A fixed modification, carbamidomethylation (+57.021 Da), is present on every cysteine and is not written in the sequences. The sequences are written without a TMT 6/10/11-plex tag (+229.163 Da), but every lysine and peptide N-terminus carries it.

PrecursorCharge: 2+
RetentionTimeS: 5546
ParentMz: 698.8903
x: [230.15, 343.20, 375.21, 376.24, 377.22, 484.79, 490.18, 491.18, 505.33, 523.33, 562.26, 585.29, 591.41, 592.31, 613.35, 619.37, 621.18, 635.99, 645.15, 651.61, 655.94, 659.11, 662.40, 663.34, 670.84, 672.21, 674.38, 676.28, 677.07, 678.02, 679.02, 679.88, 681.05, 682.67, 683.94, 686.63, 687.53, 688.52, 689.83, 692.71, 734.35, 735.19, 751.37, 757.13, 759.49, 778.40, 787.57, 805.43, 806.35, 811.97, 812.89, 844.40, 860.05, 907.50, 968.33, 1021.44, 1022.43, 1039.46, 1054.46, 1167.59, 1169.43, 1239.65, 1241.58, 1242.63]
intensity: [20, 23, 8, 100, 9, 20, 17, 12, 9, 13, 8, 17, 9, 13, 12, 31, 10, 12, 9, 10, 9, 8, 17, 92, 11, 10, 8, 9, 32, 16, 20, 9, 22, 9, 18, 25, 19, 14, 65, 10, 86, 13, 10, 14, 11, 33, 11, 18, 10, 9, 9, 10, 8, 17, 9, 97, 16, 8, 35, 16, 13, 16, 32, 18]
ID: LFEDATDK
Match probability: 99%
Modified residues: only the fixed ones
Precursor error: +0.6 ppm
Bonds covered: 6 of 7
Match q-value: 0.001
Taxon: Homo sapiens
Observed mass: 1395.766 Da
Ions assigned:
343.20 → b1
376.24 → y1
377.22 → y1 isotope
490.18 → b2
591.41 → a3
592.31 → y3
619.37 → b3
663.34 → y4
689.83 → prec-H2O++
734.35 → b4
735.19 → b4 isotope
778.40 → y5
805.43 → b5
806.35 → b5 isotope
907.50 → y6
1021.44 → b7
1022.43 → b7 isotope
1054.46 → y7

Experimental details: The sample analysed here came from Homo sapiens. Digest: trypsin. The measurements used Orbitrap Fusion as the mass spectrometer and CID for fragmentation. Fragment masses are of low resolution, good to about 0.5 m/z.